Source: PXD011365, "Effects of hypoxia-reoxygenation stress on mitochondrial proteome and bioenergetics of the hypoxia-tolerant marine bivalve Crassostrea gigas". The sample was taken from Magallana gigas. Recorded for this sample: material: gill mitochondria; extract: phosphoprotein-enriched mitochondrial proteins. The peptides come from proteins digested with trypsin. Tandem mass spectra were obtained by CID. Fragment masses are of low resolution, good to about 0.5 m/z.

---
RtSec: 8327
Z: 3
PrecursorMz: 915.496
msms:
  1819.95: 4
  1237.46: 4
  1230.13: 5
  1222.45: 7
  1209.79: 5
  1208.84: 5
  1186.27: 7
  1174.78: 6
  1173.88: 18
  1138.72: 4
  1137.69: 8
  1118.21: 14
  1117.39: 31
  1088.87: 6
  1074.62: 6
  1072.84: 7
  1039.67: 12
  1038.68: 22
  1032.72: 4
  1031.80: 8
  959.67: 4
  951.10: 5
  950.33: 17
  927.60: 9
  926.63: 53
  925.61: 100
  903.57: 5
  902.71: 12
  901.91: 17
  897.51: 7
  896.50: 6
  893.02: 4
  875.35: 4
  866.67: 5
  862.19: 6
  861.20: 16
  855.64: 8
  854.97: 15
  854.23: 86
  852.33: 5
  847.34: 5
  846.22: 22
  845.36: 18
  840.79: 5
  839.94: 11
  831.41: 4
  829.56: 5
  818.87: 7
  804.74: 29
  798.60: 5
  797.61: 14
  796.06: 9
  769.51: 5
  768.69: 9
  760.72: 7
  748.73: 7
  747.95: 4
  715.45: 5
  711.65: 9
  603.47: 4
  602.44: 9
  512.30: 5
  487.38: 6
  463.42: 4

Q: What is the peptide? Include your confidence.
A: ADVIIGNYPEGHQAAAVIPLLDLAQR (confidence 0.99)

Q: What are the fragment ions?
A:
m/z 463.42: y8²⁺
m/z 487.38: y4
m/z 512.30: b5
m/z 602.44: y5
m/z 603.47: y5+i
m/z 715.45: y6
m/z 768.69: b15²⁺
m/z 804.74: b16²⁺
m/z 829.56: b8-NH3
m/z 845.36: b17-H2O²⁺ or b17-NH3²⁺
m/z 854.23: b17²⁺
m/z 925.61: y8
m/z 926.63: y8+i
m/z 950.33: y18²⁺ or b19-H2O²⁺
m/z 1031.80: y19²⁺
m/z 1038.68: y9
m/z 1039.67: y9+i
m/z 1088.87: y20²⁺
m/z 1117.39: y21²⁺
m/z 1137.69: y10
m/z 1138.72: y10+i
m/z 1173.88: y22²⁺
m/z 1186.27: b23²⁺
m/z 1208.84: y11
m/z 1230.13: y23²⁺
m/z 1819.95: b18

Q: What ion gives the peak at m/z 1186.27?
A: m/z 1186.27 is assigned as b23²⁺, that is, the first 23 residues (ADVIIGNYPEGHQAAAVIPLLDL), charge 2+.

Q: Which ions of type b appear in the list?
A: b5, b15, b16, b17, b18 and b23.